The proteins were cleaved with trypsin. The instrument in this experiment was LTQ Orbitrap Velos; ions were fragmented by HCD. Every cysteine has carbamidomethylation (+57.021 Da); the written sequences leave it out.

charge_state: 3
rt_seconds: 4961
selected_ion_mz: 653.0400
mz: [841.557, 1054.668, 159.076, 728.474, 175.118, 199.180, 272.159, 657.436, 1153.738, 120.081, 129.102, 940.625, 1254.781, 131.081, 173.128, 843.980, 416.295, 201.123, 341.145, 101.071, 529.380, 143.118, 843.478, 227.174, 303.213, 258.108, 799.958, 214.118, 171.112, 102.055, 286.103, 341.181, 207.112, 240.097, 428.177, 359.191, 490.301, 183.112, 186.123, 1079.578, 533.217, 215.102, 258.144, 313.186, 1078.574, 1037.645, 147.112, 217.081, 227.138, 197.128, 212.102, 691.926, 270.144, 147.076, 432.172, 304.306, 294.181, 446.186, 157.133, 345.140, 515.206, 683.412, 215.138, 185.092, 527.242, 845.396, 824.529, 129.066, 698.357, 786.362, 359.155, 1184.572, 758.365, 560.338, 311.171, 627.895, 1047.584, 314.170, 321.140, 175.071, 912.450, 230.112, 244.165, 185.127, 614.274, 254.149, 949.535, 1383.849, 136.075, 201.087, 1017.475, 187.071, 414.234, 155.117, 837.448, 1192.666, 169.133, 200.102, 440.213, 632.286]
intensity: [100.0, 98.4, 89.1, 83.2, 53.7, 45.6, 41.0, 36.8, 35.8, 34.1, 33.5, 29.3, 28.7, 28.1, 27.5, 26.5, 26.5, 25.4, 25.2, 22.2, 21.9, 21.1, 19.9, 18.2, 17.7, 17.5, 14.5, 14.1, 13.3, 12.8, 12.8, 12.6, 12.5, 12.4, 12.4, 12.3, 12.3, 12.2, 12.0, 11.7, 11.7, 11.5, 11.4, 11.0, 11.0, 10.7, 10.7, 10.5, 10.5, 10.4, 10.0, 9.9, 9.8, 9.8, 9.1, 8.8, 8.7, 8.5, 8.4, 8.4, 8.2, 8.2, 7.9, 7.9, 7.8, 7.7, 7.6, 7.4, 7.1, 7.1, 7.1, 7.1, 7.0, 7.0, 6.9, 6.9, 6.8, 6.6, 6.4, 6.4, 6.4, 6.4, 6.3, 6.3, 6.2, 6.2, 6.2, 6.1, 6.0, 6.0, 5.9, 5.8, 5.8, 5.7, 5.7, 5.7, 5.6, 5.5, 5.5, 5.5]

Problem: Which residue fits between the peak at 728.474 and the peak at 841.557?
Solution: The spacing comes out at 113.083. That corresponds to leucine or isoleucine (L/I), residue mass 113.084.

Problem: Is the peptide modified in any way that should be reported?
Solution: No.

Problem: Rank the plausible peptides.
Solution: TGLSSEQTVNVLAQILKR, confident, 99%

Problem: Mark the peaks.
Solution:
841.557  y7
1054.668  y9
159.076  b2
728.474  y6
175.118  y1
199.180  internal IL-CO
272.159  b3
657.436  y5
1153.738  y10
940.625  y8
1254.781  y11
131.081  a2
173.128  internal LS-CO
843.980  y15++ iso1
416.295  y3
201.123  internal LS
341.145  internal EQT-H2O
101.071  Q immonium
529.380  y4
143.118  internal GL-CO
843.478  y15++
227.174  internal IL
303.213  y2
258.108  internal EQ
799.958  y14++
214.118  internal VN
171.112  internal GL
102.055  E immonium
341.181  b4-H2O
240.097  internal EQ-H2O
359.191  b4
183.112  internal LS-H2O
186.123  internal VN-CO
258.144  internal GLS
313.186  internal VNV
1037.645  y9-NH3
217.081  internal SE
212.102  internal QT-H2O
691.926  y12++
147.076  internal SS-CO
432.172  internal SSEQ
446.186  internal SEQT
157.133  internal LA-CO
345.140  internal SEQ
683.412  y12-NH3++
824.529  y7-NH3
786.362  b8-H2O
359.155  internal EQT
627.895  y11++
175.071  internal SS
230.112  internal QT
244.165  a3
185.127  internal LA
254.149  b3-H2O
1017.475  b10
414.234  internal TVNV
200.102  internal AQ

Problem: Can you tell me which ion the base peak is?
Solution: m/z: 841.557 | Ion: y7 | Description: the last 7 residues (LAQILKR), charge 1+

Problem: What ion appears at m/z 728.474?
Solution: You are looking at y6 at m/z 728.474, which corresponds to the last 6 residues (AQILKR), charge 1+.

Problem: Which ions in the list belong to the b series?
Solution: b2, b3, b4 and b10.

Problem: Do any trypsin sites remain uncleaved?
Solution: Uncut after K17; total 1.